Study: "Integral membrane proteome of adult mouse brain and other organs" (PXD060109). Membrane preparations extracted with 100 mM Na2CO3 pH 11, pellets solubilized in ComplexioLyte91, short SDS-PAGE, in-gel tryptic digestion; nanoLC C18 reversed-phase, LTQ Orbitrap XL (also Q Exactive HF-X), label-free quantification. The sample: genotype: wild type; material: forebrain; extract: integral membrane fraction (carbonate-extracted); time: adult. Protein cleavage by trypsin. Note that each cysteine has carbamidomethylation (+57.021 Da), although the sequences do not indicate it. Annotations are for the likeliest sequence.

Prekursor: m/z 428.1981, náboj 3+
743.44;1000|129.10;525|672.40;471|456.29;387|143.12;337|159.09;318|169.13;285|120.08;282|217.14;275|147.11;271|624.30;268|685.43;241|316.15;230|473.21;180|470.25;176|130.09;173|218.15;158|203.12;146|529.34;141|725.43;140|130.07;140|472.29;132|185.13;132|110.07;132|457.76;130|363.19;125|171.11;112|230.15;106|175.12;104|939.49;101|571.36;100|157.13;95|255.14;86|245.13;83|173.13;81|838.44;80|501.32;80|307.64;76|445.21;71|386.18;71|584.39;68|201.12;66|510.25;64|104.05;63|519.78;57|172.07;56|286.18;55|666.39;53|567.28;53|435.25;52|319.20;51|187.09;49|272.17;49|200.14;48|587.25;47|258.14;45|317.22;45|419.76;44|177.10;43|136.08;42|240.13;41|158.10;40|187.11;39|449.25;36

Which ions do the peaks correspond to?
mz,ion
120.08,imm. F
129.10,y1-H2O
130.09,y1-NH3
147.11,y1
159.09,imm. W
258.14,y2-H2O
363.19,y3
386.18,b3
445.21,a4
473.21,b4
510.25,y4
567.28,y5
624.30,y6

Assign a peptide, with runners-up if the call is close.
DRNSWGGFSEK (confidence 99%)

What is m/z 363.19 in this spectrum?
Peak at m/z 363.19, assigned y3: the last 3 residues (SEK), charge 1+.

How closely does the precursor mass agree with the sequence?
Calculated m/z 428.1985 implies an error of -1.0 ppm.

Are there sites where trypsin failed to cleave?
Uncut after R2; total 1.